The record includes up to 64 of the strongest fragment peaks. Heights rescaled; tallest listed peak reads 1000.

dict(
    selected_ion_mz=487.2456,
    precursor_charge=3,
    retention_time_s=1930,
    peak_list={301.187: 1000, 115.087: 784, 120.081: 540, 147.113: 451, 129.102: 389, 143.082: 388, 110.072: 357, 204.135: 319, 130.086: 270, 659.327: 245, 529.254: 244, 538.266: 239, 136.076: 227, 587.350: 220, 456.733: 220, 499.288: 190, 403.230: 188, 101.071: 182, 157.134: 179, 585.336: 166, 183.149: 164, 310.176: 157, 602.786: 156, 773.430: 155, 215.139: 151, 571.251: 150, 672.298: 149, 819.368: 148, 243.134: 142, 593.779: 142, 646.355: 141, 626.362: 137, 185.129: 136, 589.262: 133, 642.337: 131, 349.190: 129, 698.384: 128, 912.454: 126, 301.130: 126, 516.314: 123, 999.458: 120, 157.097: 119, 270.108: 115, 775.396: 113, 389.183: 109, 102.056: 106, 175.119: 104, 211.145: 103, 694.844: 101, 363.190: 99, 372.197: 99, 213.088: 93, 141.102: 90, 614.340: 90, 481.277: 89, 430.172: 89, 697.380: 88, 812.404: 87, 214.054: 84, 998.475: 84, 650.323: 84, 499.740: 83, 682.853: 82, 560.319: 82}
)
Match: AALEYHEFPTPGK, 99%
Modified residues: none; Monoisotopic mass: 1458.7143 Da; Error: +0.4 ppm; Explained intensity: 65%; Backbone bonds with an ion: 11 of 12; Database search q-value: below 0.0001; Precursor neutral mass: 1458.715 Da; Stretches of unproven order: P9-T10
Annotation:
mz,ion
147.113,y1
204.135,y2
301.187,y3
499.288,y5
646.355,y6
775.396,y7
912.454,y8
456.733,y8 2+
538.266,y9 2+
602.786,y10 2+
659.327,y11 2+
694.844,y12 2+
143.082,b2
129.102,y1-H2O
130.086,y1-NH3
481.277,y5-H2O
529.254,y9-H2O 2+
593.779,y10-H2O 2+
650.323,y11-H2O 2+
115.087,a2
157.134,int. AL-CO
185.129,int. AL
215.139,int. LE-CO
243.134,int. LE
301.130,int. YH
430.172,int. EYH
102.056,imm(E)
110.072,imm(H)
120.081,imm(F)
136.076,imm(Y)

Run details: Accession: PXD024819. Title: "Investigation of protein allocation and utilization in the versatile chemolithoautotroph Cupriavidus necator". Material from Cupriavidus necator H16 was analysed. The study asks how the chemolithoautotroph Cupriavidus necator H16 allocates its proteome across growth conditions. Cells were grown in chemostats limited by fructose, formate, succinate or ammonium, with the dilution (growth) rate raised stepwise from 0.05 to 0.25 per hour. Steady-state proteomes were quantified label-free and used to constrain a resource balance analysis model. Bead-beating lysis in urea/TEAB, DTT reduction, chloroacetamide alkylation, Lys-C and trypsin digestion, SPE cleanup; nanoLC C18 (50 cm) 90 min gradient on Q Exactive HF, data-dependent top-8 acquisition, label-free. Sample details: strain: H16 (DSM 428); genome: GCA_000009285.2; material: whole cells; setting: chemostat steady state; medium: minimal medium, ammonium limitation (fructose carbon source); dilution rate: 0.25 per hour. The proteins underwent trypsin digestion. Fragmentation: HCD; instrument: Q Exactive HF.